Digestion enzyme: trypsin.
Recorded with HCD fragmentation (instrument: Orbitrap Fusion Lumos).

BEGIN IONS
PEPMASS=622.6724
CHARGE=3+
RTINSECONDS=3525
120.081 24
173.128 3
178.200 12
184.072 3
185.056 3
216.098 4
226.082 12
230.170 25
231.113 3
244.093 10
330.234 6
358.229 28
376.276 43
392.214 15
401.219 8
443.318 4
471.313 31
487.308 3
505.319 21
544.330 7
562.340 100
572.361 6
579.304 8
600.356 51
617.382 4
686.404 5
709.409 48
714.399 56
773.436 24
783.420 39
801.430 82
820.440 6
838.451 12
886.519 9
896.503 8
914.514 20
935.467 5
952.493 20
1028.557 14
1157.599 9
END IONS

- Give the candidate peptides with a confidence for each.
  * (+229.16)-QLENSLNEFGEK(+229.16): 99%

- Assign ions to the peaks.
  Imm-F: 120.081
EN-CO internal: 216.098
EN-H2O internal: 226.082
intact tag: 230.170
EN internal: 244.093
a1: 330.234
b1: 358.229
y1: 376.276
a2: 443.318
b2: 471.313
y2-H2O: 487.308
y2: 505.319
y3-H2O: 544.330
y3: 562.340
a3: 572.361
b3: 600.356
a4: 686.404
y4: 709.409
b4: 714.399
a5: 773.436
b5-H2O: 783.420
b5: 801.430
y5-H2O: 820.440
y5: 838.451
a6: 886.519
b6-H2O: 896.503
b6: 914.514
y6-NH3: 935.467
y6: 952.493
b7: 1028.557
b8: 1157.599

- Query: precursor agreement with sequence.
  That is an error of +0.9 ppm, since the calculated m/z is 622.6718.